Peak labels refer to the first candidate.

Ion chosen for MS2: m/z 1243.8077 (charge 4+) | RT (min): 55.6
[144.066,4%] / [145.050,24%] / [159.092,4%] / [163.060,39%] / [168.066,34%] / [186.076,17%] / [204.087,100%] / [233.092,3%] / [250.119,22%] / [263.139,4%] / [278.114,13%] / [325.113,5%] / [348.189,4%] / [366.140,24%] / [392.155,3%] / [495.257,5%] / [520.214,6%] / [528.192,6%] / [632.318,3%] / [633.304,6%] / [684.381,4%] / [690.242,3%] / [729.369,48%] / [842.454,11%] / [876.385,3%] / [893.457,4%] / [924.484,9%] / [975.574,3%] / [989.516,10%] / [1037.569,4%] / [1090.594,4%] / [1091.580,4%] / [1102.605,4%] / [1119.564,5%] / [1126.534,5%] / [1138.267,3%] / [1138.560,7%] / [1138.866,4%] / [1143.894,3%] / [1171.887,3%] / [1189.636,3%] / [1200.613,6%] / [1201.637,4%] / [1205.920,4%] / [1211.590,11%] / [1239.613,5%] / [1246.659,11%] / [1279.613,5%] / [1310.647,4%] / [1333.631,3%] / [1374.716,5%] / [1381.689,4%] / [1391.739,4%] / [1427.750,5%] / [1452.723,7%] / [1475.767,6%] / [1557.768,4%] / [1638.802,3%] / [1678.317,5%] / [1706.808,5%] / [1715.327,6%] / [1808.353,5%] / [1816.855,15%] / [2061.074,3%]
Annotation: HexNAc oxonium (204.087), y6+ (729.369), HexNAc-2H2O oxonium (168.066), HexHexNAc oxonium (366.140), a2+ (250.119), HexNAc-H2O oxonium (186.076), b2+ (278.114), Y1+++ (1211.590), y11+ (1246.659), y7+ (842.454), y8+ (989.516), b13+ (1452.723), y13+ (1475.767), b4+ (520.214), Hex2HexNAc oxonium (528.192), b5+ (633.304), b9+ (1126.534), y4+ (495.257), y12+ (1374.716), b10+ (1239.613), W immonium (159.092), b12+ (1381.689), b11+ (1310.647), y9+ (1102.605), HexNAc fragment oxonium (144.066), y3+ (348.189), b3+ (392.155), b7+ (876.385), Y0+++ (1143.894), y5+ (632.318), b14+ (1638.802), y10+ (1189.636)
Top hit: NYNQLQDLHIAAAWAN(+1540.53)MTQGSLFLPHFNSK with an M+2 precursor (confidence 0.90)
Modifications: an N-glycan of composition HexNAc2Hex7 on N16
Elemental formula: C213H325N45O89S
Bond coverage: 22 of 29
Neutral mass: 4971.202 Da (M+2 peak)
Residues whose order the peaks leave open: N1-Y2, Q6-D7, L8-H9, A15-M17, N28-K30

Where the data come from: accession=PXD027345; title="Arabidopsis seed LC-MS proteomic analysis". Sample: Arabidopsis thaliana. Conditions of this sample: strain: Columbia-0; material: germinating seeds; genotype: wild type; extract: total protein, chloroform/methanol precipitation, tryptic digest. Enzyme used for proteolysis: trypsin. The mass spectrometer used was Q Exactive HF, with HCD as the fragmentation method.